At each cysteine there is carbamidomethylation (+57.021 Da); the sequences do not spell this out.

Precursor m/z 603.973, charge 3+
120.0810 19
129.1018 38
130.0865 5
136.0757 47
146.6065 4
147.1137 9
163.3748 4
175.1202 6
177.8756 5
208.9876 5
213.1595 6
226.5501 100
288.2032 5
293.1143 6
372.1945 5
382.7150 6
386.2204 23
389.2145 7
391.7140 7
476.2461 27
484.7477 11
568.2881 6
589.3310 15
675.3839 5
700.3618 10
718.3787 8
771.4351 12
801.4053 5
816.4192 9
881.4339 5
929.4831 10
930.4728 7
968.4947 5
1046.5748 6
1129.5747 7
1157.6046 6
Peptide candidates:
1. VSDLHTLYYEISGNAK | 0.90
Mods: none; Calculated monoisotopic mass: 1808.8945 Da; Bond coverage: 7 of 15; Order not fixed by the main ion series: V1-T6, L7-Y8, G13-A15
Identified fragments:
120.0810 19 ?
129.1018 38 y1-H2O
130.0865 5 y1-NH3
136.0757 47 imm(Y)
146.6065 4 ?
147.1137 9 y1
163.3748 4 ?
175.1202 6 ?
177.8756 5 ?
208.9876 5 ?
213.1595 6 ?
226.5501 100 ?
288.2032 5 ?
293.1143 6 ?
372.1945 5 y4-NH3
382.7150 6 ?
386.2204 23 ?
389.2145 7 y4
391.7140 7 ?
476.2461 27 y5
484.7477 11 ?
568.2881 6 ?
589.3310 15 y6
675.3839 5 ?
700.3618 10 y7-H2O
718.3787 8 y7
771.4351 12 ?
801.4053 5 ?
816.4192 9 ?
881.4339 5 y8
929.4831 10 b8
930.4728 7 ?
968.4947 5 ?
1046.5748 6 ?
1129.5747 7 ?
1157.6046 6 y10

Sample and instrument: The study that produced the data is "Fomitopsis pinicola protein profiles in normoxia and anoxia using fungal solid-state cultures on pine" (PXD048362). Taxon: Fomitopsis pinicola. Proteolysis was carried out with trypsin. Which instrument? Orbitrap Exploris 480.